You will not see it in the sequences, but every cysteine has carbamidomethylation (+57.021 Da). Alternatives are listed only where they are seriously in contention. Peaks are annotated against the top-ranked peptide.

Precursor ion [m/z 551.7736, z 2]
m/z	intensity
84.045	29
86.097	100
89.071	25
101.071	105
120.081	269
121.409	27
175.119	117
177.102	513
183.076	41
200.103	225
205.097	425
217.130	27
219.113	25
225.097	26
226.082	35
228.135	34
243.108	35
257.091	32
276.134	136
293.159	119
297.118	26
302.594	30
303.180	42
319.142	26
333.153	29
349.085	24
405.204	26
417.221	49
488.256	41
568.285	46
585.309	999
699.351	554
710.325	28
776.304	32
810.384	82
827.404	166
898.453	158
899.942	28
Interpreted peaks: 175.119: y1 +R, 303.180: y2 +Q, 417.221: y3 +N, 488.256: y4 +A, 585.309: y5 +P, 293.159: y5 2+, 699.351: y6 +N, 827.404: y7 +Q, 898.453: y8 +A, 205.097: b2 +GF, 276.134: b3 +A, 568.285: y5-NH3, 810.384: y7-NH3, 177.102: a2, 200.103: internal AQ, 219.113: internal FA, 243.108: internal QN, 84.045: imm Q-NH3, 101.071: imm Q, 120.081: imm F
ID: GFAQNPANQR 0.99
Formula: C46H71N17O15
Theoretical neutral mass: 1101.5316 Da
Neutral mass: 1101.533 Da
Stretches of unproven order: G1-F2

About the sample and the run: Sample origin: Microbacterium sp. Proteins separated briefly by SDS-PAGE, excised as polyacrylamide bands, trypsin-digested; peptides analysed by nanoLC-MS/MS on a Q Exactive HF with a 180-min gradient. Sample conditions: strain: Viu2A. Digested with trypsin. The instrument used was Q Exactive HF.